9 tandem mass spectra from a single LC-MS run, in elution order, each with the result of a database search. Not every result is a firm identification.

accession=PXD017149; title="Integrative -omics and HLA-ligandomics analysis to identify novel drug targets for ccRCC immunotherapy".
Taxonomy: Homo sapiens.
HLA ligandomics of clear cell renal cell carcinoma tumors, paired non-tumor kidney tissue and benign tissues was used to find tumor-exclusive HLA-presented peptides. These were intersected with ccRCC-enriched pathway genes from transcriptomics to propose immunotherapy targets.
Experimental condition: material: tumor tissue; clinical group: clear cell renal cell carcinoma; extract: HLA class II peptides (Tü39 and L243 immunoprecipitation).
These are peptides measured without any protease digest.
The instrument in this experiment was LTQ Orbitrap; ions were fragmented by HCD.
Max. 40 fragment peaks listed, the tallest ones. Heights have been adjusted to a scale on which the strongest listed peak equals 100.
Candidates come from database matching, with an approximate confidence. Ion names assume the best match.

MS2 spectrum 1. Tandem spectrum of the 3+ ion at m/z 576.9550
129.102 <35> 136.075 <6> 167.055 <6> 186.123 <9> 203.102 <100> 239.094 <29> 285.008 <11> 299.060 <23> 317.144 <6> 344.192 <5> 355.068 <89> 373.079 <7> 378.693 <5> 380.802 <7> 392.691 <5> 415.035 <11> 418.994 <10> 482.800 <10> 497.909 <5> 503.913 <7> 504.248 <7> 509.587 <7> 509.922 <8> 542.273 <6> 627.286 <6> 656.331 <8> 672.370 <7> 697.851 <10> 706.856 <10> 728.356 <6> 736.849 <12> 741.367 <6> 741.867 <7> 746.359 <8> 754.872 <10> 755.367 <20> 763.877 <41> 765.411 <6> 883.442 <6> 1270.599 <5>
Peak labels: y2+ +PS 203.102, y3+ +N 317.144, y13++ 736.849, b4+ 344.192, b8++ 392.691, b9+ +V 883.442, b12++ +KHY 656.331, b13++ +T 706.856, b14++ +N 763.877, b13-H2O++ 697.851, b14-H2O++ 754.872, b14-NH3++ 755.367, internal GK 186.123, imm. Y 136.075
Proposed peptide: AGKSVTCHVKHYTNPS
Confidence: good
Precursor error: +1.1 ppm; Precursor neutral mass: 1727.843 Da; Residues whose order the peaks leave open: A1-K3, V5-H8, K10-Y12, P15-S16

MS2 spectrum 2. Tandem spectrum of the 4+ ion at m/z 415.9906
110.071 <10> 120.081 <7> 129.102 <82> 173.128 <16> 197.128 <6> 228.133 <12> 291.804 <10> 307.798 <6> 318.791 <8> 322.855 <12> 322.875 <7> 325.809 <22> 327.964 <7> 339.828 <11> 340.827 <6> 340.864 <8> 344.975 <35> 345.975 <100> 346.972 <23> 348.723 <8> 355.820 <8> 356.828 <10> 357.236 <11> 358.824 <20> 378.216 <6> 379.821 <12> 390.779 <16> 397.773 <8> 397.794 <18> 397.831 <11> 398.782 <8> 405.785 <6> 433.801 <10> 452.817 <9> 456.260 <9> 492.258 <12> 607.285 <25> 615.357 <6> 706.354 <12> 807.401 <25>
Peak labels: y3+ +CKK 378.216, y4+ +N 492.258, y5+ +D 607.285, y6+ +V 706.354, y7+ +T 807.401, y1-H2O+ 129.102
Proposed peptide: IKGKINSITVDNCKK
Confidence: good
Precursor error: -0.5 ppm; Precursor neutral mass: 1659.933 Da; Residues whose order the peaks leave open: I1-I8, C13-K15

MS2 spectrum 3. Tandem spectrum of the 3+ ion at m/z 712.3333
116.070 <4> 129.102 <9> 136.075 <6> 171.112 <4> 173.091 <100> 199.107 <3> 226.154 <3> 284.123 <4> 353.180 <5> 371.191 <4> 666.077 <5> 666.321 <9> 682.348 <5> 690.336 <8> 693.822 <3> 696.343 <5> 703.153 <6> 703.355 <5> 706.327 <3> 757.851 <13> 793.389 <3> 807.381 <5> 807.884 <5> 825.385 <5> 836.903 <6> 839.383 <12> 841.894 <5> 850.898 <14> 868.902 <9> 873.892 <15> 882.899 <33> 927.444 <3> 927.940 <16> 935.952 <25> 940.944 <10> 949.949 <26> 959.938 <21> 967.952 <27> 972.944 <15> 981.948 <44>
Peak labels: y2+ +PG 173.091, y4+ +PT 371.191, b6+ 682.348, b12++ 693.822, b13++ +Q 757.851, b14++ +Y 839.383, b15++ +S 882.899, b17++ +PT 981.948, y4-H2O+ 353.180, b15-H2O++ 873.892, b17-H2O++ 972.944, p-H2O+++ 706.327, internal PT-CO 171.112, internal PT 199.107, imm. Y 136.075
Proposed peptide: VPERAESRAM[+15.9949]ENQYSPTPG
Confidence: good
Precursor error: +1.5 ppm; Precursor neutral mass: 2133.978 Da; Residues whose order the peaks leave open: V1-E6, S7-N12, P16-T17, P18-G19

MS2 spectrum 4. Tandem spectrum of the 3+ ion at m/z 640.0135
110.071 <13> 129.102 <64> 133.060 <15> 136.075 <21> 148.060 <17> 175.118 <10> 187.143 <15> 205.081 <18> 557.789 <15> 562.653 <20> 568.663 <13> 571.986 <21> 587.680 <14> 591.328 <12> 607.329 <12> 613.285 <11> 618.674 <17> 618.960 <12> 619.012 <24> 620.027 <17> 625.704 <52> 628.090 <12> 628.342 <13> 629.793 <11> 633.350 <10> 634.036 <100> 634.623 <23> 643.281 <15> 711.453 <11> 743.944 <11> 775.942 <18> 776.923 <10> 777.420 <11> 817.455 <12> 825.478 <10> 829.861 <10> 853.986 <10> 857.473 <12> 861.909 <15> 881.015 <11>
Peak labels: y1+ +E 148.060, y2+ +G 205.081, b6+ 711.453, b13++ 775.942, b14++ +Y 857.473, a2+ 187.143, p-CH4SO+++ 618.674, imm. H 110.071, imm. Y 136.075, p-CH4SO+++ iso1 619.012
Proposed peptide: TINRIIKVM[+15.9949]KHEAYGE
Confidence: good
Precursor error: +2.3 ppm; Precursor neutral mass: 1917.019 Da; Residues whose order the peaks leave open: T1-I6, K7-A13

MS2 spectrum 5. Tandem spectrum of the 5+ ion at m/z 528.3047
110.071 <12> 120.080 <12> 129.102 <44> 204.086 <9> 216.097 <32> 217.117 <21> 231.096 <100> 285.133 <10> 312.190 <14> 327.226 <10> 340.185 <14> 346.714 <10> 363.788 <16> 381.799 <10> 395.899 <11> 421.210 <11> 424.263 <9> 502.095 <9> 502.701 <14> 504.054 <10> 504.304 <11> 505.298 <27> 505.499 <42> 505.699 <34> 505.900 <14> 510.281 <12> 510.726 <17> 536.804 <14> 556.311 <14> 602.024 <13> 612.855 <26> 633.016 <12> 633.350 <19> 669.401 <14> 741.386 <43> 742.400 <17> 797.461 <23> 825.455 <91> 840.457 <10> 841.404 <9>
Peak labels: y10++ 556.311, y11++ +I 612.855, y12++ +I 669.401, y22^5 505.298, y2-H2O+ 216.097, imm. H 110.071, imm. F 120.080, y22^5 iso1 505.499, y22^5 iso2 505.699, y22^5 iso3 505.900
Proposed peptide: DPKFHPLHSKIIIIKKGHAKDSQ
Confidence: tentative
Precursor neutral mass: 2636.487 Da

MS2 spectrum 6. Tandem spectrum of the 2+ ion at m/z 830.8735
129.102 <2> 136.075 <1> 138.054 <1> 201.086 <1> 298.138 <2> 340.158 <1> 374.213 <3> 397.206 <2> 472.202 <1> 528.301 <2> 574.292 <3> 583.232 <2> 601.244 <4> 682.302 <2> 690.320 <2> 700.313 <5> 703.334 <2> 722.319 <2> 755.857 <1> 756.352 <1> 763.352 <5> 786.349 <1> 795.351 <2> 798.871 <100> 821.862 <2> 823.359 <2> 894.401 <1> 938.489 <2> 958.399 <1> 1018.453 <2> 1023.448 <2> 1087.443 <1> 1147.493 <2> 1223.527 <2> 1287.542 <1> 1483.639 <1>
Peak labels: y3+ +RQA 374.213, y5+ +AE 574.292, y6+ +E 703.334, y8+ +WE 1018.453, y9+ +E 1147.493, b7+ 958.399, b8+ +E 1087.443, b10+ +AE 1287.542, b11++ +R 722.319, b12++ +Q 786.349, y2-NH3+ 201.086, b7-CH4SO+ 894.401, b8-CH4SO+ 1023.448, b10-CH4SO+ 1223.527, p-CH4SO++ 798.871, p-H2O++ 821.862
Proposed peptide: [-17.0265]-QVM[+15.9949]REWEEAERQA
Confidence: good
Precursor error: +0.8 ppm; Precursor neutral mass: 1659.732 Da; Residues whose order the peaks leave open: Q1-R4, W6-E7, A9-E10

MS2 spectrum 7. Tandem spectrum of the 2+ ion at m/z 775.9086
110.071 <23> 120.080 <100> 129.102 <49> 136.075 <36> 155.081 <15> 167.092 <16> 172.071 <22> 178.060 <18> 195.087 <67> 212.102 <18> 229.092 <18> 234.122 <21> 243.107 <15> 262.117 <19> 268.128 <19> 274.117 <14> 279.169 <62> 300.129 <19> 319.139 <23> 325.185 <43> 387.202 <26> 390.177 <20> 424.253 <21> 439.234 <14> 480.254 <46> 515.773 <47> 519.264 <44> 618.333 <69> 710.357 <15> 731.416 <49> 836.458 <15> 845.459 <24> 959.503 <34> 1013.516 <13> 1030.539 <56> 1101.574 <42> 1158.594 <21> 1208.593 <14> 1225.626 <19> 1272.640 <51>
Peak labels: y2+ +FI 279.169, b2+ +GH 195.087, b5+ +PNI 519.264, b6+ +V 618.333, b7+ +I 731.416, b8+ +N 845.459, b9+ +N 959.503, b9++ 480.254, b10+ +A 1030.539, b10++ 515.773, b11+ +A 1101.574, b12+ +G 1158.594, b13+ +N 1272.640, b14++ +F 710.357, b10-NH3+ 1013.516, a2+ 167.092, internal GN 172.071, internal PN 212.102, internal NN 229.092, internal NF-CO 234.122, internal AGN 243.107, internal NF 262.117, internal NNA 300.129, internal GNF 319.139, internal PNI 325.185, internal AGNF 390.177, internal PNIV 424.253, imm. H 110.071, imm. F 120.080
Proposed peptide: GHPNIVINNAAGNFI
Confidence: firm
Precursor error: +1.6 ppm; Precursor neutral mass: 1549.803 Da; Residues whose order the peaks leave open: G1-H2, P3-I5

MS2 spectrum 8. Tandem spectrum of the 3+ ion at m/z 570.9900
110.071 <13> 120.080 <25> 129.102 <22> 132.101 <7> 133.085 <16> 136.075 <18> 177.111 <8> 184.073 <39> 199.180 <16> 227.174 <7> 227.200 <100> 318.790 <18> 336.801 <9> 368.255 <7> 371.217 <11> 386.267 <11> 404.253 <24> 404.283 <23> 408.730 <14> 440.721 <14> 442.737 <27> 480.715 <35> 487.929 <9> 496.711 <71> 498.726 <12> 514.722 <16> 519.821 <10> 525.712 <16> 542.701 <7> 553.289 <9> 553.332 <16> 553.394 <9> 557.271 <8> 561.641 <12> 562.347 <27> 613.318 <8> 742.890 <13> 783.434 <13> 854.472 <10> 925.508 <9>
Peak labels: y1+ +L 132.101, y13++ 742.890, b2+ +LI 227.174, b7+ 783.434, b8+ +A 854.472, b9+ +A 925.508, a2+ 199.180, imm. H 110.071, imm. Y 136.075
Proposed peptide: LIAREAEAAIYHLQL
Confidence: good
Precursor error: +1.0 ppm; Precursor neutral mass: 1709.948 Da; Residues whose order the peaks leave open: A3-E7, I10-Q14

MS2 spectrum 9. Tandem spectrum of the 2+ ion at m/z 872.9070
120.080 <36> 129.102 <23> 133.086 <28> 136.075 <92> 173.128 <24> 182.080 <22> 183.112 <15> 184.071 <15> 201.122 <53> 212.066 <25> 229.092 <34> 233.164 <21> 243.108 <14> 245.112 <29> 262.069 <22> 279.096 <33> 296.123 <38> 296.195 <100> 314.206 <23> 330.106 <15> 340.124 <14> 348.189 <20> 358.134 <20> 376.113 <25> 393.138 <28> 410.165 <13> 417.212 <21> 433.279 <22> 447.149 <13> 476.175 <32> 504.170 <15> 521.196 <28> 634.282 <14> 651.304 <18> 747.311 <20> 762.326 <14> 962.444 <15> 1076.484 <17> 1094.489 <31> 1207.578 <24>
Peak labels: y1+ +Y 182.080, y2+ +N 296.123, y3+ +N 410.165, y6+ +LGA 651.304, b2+ +LS 201.122, b3+ +L 314.206, b10+ 1094.489, b11+ +L 1207.578, y2-NH3+ 279.096, y3-NH3+ 393.138, y5-NH3+ 521.196, y6-NH3+ 634.282, b2-H2O+ 183.112, b3-H2O+ 296.195, b9-H2O+ 962.444, b10-H2O+ 1076.484, a2+ 173.128, internal NN 229.092, internal GAN 243.108, internal SLF 348.189, imm. F 120.080, imm. Y 136.075
Proposed peptide: LSLFSSEESNLGANNY
Confidence: good
Precursor error: +2.5 ppm; Precursor neutral mass: 1743.799 Da; Residues whose order the peaks leave open: L1-S2, F4-N10, G12-A13